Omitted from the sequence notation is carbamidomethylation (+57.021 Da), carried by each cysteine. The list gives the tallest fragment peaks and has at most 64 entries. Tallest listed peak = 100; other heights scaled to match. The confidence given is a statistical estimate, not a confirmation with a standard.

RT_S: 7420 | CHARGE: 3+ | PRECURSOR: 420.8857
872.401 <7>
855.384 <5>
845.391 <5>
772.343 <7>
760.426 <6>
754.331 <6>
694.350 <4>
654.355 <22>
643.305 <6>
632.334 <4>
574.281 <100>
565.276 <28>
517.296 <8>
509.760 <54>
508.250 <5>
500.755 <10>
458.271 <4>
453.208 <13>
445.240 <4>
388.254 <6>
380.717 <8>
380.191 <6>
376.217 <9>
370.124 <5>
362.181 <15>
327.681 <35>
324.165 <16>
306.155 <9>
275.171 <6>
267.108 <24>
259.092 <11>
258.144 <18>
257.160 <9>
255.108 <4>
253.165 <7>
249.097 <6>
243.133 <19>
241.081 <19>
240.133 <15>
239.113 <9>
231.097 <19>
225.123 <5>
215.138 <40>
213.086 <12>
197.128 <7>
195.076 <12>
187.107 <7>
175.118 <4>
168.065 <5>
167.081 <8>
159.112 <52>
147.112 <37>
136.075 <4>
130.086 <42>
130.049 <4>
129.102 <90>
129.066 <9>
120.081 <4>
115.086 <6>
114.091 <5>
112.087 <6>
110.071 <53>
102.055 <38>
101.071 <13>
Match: IEEELRDTQK
How sure: firm
Other candidates: nothing close
Modified residues: none; Matched intensity: 53%; Backbone bonds with an ion: 7 of 9; Precursor neutral mass: 1259.635 Da
Fragment annotation:
101.071: imm(Q)
102.055: imm(E)
112.087: imm(R-17)
129.102: y1-18
130.086: y1-17
147.112: y1
215.138: a2
225.123: b2-18
243.133: b2
257.160: y2-18
258.144: y2-17
275.171: y2
376.217: y3
380.717: y6^2
445.240: y7^2
500.755: y8-18^2
509.760: y8^2
565.276: y9-18^2
574.281: y9^2
760.426: y6
Probably co-isolated: SVHELQK/2 at m/z 420.73, with b2 187.107, b3 324.165, y3 388.254, b4 453.208, y4 517.296, y5 654.355, b6 694.350

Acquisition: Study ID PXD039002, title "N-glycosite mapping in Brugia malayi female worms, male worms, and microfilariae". Source organism: Brugia malayi. Protein digestion was performed with trypsin. Instrument of acquisition: Q Exactive.